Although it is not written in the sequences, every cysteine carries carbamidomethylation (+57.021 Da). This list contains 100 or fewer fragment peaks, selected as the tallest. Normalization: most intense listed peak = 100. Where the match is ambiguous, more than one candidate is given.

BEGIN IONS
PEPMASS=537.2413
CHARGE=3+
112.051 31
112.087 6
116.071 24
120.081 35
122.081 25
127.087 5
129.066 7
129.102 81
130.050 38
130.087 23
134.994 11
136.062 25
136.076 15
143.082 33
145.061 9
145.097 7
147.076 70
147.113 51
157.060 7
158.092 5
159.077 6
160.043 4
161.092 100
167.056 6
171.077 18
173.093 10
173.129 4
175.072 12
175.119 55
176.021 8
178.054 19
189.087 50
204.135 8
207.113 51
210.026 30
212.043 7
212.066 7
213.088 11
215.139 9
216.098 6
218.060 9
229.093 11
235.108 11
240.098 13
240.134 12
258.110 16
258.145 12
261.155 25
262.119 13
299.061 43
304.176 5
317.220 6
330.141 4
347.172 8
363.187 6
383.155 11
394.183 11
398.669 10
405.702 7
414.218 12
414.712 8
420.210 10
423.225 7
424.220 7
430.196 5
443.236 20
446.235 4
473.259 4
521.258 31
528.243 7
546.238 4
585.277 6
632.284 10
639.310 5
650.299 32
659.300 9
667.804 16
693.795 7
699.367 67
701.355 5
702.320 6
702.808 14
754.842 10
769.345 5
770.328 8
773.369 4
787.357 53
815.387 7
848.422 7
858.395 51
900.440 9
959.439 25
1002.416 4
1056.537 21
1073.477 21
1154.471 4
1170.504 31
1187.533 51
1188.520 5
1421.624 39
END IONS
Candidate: TSSFNNTAHETGSEK
Probability correct: 0.99
Competing matches: none
Mods: none; Chemical formula: C65H100N20O28; Monoisotopic mass: 1608.7016 Da; Matched intensity: 57%
Fragment matches:
mz,ion
147.113,y1+
363.187,y3+
420.210,y4+
521.258,y5+
650.299,y6+
787.357,y7+
394.183,y7++
858.395,y8+
959.439,y9+
1073.477,y10+
1187.533,y11+
667.804,y12++
1421.624,y13+
754.842,y14++
189.087,b2+
129.102,y1-H2O+
130.087,y1-NH3+
258.145,y2-H2O+
173.093,y3-H2O++
632.284,y6-H2O+
769.345,y7-H2O+
770.328,y7-NH3+
528.243,y10-H2O++
1170.504,y11-NH3+
702.320,y13-H2O++
702.808,y13-NH3++
171.077,b2-H2O+
258.110,b3-H2O+
161.092,a2+
145.061,GS internal
147.076,SS-CO internal
157.060,SS-H2O internal
159.077,TG internal
175.072,SS internal
207.113,SF-CO internal
216.098,NT internal
229.093,NN internal
235.108,SF internal
262.119,FN internal
330.141,NNT internal
120.081,imm F

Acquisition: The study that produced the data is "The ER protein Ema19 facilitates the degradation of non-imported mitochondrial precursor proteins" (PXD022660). Species in the dataset: Chlamydomonas reinhardtii and Saccharomyces cerevisiae. The study asks how the ER membrane protein Ema19 affects the fate of mitochondrial precursor proteins that fail to be imported in yeast. Conditions of this sample: material: cell lysate; medium: full medium with 2% glucose; extract: GFP-Trap co-immunoprecipitation, on-bead tryptic digest. Proteolysis was carried out with trypsin. Spectra from Q Exactive HF. Charge deconvolution was applied to those fragments whose charge was readable.